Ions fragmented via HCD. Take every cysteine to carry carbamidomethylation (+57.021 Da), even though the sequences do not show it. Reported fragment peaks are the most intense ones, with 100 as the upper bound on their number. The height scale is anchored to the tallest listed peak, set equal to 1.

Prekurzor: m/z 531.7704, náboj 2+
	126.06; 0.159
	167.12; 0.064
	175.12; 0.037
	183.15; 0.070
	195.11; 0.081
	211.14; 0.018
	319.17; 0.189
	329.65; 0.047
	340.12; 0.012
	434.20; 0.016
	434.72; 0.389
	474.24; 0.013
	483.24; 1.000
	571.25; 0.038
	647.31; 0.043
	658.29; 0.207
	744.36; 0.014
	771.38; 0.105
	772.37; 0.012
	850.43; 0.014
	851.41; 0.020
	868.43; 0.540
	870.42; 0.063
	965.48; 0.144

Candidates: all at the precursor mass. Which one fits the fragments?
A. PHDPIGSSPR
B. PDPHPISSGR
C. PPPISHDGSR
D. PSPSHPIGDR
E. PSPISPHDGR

C

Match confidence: 99%
Peak labels:
- 167.12: a2
- 175.12: y1
- 183.15: int PI-CO
- 195.11: b2
- 211.14: int PI
- 319.17: y3
- 329.65: y6²⁺
- 340.12: int SHD
- 434.20: y4
- 434.72: y8²⁺
- 474.24: y9-H2O²⁺
- 483.24: y9²⁺
- 571.25: y5
- 647.31: int PPISHD
- 658.29: y6
- 744.36: b7
- 771.38: y7
- 868.43: y8
- 965.48: y9